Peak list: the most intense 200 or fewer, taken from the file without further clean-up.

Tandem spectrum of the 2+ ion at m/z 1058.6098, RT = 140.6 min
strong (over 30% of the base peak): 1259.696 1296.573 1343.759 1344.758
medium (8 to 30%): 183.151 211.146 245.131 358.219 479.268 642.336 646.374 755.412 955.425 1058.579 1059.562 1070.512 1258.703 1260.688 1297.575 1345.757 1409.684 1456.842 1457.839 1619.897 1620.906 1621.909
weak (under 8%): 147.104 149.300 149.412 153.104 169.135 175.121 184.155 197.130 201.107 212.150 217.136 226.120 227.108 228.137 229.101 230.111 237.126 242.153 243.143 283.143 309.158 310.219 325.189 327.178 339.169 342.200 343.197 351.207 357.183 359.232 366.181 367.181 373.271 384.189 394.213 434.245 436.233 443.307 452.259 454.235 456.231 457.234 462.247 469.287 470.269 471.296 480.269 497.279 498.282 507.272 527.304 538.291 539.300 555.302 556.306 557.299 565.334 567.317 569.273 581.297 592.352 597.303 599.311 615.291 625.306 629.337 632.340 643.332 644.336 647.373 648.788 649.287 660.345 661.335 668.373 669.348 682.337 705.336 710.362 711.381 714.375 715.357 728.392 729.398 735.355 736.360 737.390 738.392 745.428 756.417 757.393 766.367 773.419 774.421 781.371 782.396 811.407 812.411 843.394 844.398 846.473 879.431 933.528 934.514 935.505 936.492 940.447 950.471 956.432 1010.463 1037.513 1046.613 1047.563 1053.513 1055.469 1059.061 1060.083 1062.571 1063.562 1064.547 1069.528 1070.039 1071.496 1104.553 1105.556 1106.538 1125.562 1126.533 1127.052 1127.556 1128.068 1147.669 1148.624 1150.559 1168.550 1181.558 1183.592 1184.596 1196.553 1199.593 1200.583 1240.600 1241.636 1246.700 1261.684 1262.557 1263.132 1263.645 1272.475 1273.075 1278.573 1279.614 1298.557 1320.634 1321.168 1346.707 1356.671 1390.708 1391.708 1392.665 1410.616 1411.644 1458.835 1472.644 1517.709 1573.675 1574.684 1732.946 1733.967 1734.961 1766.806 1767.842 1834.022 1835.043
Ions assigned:
y1 175.12
y5 646.37
y8 933.53
y9 1046.61
y10 1147.67
y11 1246.70
y12 1343.76
y13 1456.84
y14 1619.90
b3 283.14
b4 384.19
b5 497.28
b6 660.35
b7 773.42
y5-NH3 629.34
y10-H2O++ 565.33
b4-H2O 366.18
b5-H2O 479.27
b6-H2O 642.34
b7-H2O 755.41
a7 745.43
b4-H2O iso1 367.18
b5-H2O iso1 480.27
b5 iso1 498.28
y5 iso1 647.37
b7-H2O iso1 756.42
b7 iso1 774.42
y12 iso1 1344.76
y12 iso2 1345.76
y13 iso1 1457.84
y13 iso2 1458.84
y14 iso1 1620.91
y14 iso2 1621.91
Possible identities:
* GPQTLYLPVTLSSIPVFQR [0.99]
Precursor error: +15.2 ppm
Explained intensity: 34%
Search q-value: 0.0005
Peptide ends: one end was not made by the enzyme

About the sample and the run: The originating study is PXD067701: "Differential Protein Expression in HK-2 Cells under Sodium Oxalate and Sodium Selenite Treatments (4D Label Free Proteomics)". The material is from Homo sapiens. Sample conditions: strain: HK-2; material: cells. Enzyme: trypsin. Acquired on Q Exactive with HCD.